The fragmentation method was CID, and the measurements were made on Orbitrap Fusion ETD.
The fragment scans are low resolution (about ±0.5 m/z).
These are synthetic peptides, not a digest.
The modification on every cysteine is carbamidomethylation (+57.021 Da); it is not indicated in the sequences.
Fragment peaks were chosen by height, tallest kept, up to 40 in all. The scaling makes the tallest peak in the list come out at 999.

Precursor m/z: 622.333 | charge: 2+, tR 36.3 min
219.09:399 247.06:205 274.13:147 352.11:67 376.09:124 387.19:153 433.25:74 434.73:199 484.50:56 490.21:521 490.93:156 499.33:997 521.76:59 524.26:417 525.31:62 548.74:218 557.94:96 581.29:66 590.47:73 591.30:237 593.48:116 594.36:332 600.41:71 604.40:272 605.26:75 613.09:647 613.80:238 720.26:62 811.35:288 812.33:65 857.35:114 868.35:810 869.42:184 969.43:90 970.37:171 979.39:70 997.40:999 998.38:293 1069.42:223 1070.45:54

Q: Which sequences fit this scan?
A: FVEGWTHLVR (99%)

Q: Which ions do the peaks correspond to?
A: 219.09 (a(2)+); 247.06 (b(2)+); 274.13 (y(2)+); 376.09 (b(3)+); 387.19 (y(3)+); 433.25 (b(4)+); 434.73 (y(7)++); 490.21 (y(8)-H2O++); 499.33 (y(8)++); 524.26 (y(4)+); 525.31 (y(4)+ isotope); 548.74 (y(9)++); 613.09 (parent-H2O++); 720.26 (b(6)+); 811.35 (y(6)+); 812.33 (y(6)+ isotope); 857.35 (b(7)+); 868.35 (y(7)+); 869.42 (y(7)+ isotope); 970.37 (b(8)+); 979.39 (y(8)-H2O+); 997.40 (y(8)+); 998.38 (y(8)+ isotope); 1069.42 (b(9)+); 1070.45 (b(9)+ isotope)